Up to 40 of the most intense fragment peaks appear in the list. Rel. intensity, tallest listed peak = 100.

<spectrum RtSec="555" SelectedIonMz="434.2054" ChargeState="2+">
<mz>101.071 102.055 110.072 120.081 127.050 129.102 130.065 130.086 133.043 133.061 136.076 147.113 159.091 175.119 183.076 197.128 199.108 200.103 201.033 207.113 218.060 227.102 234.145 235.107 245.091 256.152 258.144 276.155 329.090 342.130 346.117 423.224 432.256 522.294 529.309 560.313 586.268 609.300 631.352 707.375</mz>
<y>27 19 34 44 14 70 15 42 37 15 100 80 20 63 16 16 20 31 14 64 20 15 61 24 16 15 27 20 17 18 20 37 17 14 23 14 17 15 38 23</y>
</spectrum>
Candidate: C(cam)GQVFEK
Match probability: 0.99
Close rivals: none
Modified residues: carbamidomethylation on C1
Formula: C37H58N10O12S
Calculated mass: 866.3956 Da
Precursor error: +0.7 ppm
Bonds covered: 6 of 6
Protein's organism: Homo sapiens
Order not fixed by the main ion series: none
Fragment assignments: 147.113 is y1 | 276.155 is y2 | 423.224 is y3 | 522.294 is y4 | 707.375 is y6 | 218.060 is b2 | 346.117 is b3 | 129.102 is y1-H2O | 130.086 is y1-NH3 | 258.144 is y2-H2O | 329.090 is b3-NH3 | 133.043 is a1 | 101.071 is Q immonium | 102.055 is E immonium | 120.081 is F immonium

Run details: Sample from Homo sapiens. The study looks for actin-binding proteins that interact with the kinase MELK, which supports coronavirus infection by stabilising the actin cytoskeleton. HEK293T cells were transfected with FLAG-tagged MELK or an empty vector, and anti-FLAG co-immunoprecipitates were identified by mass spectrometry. Sample details: strain: HEK293T; material: cell lysate; extract: anti-FLAG immunoprecipitate, 3×FLAG peptide eluate; time: 48 h after transfection. Protease for the digest: trypsin. Spectra were recorded on Q Exactive HF using HCD fragmentation.